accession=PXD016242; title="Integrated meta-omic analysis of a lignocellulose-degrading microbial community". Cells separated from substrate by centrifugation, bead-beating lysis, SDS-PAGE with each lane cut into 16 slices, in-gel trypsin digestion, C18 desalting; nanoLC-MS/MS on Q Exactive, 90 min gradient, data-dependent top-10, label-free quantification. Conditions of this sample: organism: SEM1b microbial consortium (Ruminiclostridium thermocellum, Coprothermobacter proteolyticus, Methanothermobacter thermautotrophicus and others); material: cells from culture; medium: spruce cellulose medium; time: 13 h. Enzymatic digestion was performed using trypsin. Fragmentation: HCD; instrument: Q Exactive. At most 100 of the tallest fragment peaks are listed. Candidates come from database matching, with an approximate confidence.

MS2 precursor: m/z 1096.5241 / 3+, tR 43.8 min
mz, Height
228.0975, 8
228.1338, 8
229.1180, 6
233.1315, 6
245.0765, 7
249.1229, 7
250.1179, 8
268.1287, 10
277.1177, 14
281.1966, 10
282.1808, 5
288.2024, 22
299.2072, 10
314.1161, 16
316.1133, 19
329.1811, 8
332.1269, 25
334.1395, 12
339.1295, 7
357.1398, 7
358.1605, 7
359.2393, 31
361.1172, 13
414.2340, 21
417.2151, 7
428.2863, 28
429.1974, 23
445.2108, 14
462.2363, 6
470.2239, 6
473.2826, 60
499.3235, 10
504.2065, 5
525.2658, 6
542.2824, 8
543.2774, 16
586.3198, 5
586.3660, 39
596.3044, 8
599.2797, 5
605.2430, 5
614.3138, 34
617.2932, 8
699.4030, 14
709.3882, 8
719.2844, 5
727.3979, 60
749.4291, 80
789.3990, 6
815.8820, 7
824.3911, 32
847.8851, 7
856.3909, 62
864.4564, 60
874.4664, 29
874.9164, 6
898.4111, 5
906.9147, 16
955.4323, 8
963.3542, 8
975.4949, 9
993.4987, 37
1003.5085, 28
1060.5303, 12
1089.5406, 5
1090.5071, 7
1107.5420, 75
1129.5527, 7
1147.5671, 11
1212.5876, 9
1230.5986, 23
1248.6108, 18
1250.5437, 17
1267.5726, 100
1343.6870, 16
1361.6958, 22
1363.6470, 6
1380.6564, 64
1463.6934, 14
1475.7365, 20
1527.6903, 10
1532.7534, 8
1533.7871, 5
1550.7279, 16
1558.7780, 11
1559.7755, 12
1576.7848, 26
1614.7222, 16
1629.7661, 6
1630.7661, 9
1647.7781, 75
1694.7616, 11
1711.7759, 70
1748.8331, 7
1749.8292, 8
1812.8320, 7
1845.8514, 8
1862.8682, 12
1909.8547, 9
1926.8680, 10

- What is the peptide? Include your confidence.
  {"GKLDEAIFEGSTINTPSM(+15.99)LC(+57.02)NEDYLNALR": "99%"}

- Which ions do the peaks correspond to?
  internal IN (228.13) | internal LD (229.12) | internal DE (245.08) | internal FE-28 (249.12) | internal FE (277.12) | b_3-18 (281.20) | b_3-17 (282.18) | y_2 (288.20) | b_3 (299.21) | internal PSM(+15.99)-18 (314.12) | internal DEA (316.11) | internal TIN (329.18) | internal PSM(+15.99) (332.13) | internal FEG (334.14) | internal LDE (358.16) | y_3 (359.24) | b_4 (414.23) | internal LDEA (429.20) | internal PSM(+15.99)L (445.21) | internal YLNA (462.24) | y_4 (473.28) | b_5-18 (525.27) | b_5 (543.28) | a_6 (586.32) | y_5 (586.37) | b_6-18 (596.30) | internal PSM(+15.99)LC(+57.02) (605.24) | b_6 (614.31) | a_7 (699.40) | b_7-18 (709.39) | internal PSM(+15.99)LC(+57.02)N (719.28) | b_7 (727.40) | y_6 (749.43) | y_14-64^2 (824.39) | y_14-17^2 (847.89) | y_14^2 (856.39) | y_7 (864.46) | b_8 (874.47) | y_15-64^2 (874.92) | y_15^2 (906.91) | y_16-17^2 (955.43) | y_8-18 (975.49) | y_8 (993.50) | b_9 (1003.51) | b_10 (1060.53) | y_9-18 (1089.54) | y_9 (1107.54) | b_11-18 (1129.55) | b_11 (1147.57) | b_12-18 (1230.60) | b_12 (1248.61) | y_10-17 (1250.54) | y_10 (1267.57) | b_13-18 (1343.69) | b_13 (1361.70) | y_11 (1380.66) | y_12-64 (1463.69) | b_14 (1475.74) | y_12 (1527.69) | y_13-64 (1550.73) | b_15-18 (1558.78) | b_15-18 isotope (1559.78) | b_15 (1576.78) | y_13 (1614.72) | y_14-64 (1647.78) | y_14-17 (1694.76) | y_14 (1711.78) | y_15-64 (1748.83) | y_15-64 isotope (1749.83) | y_15 (1812.83) | y_16-64 (1862.87) | y_16-17 (1909.85) | y_16 (1926.87)

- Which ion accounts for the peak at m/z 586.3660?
  m/z 586.3660 is labelled y_5, which refers to the last 5 residues (LNALR), charge 1+.

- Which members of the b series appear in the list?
  b3, b4, b5, b6, b7, b8, b9, b10, b11, b12, b13, b14 and b15.

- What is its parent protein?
  phosphoserine transaminase (Cthe_0295, A3DC54, Acetivibrio thermocellus), residues 230 to 258.

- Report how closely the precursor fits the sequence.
  That is an error of +0.6 ppm, since the calculated m/z is 1096.5235.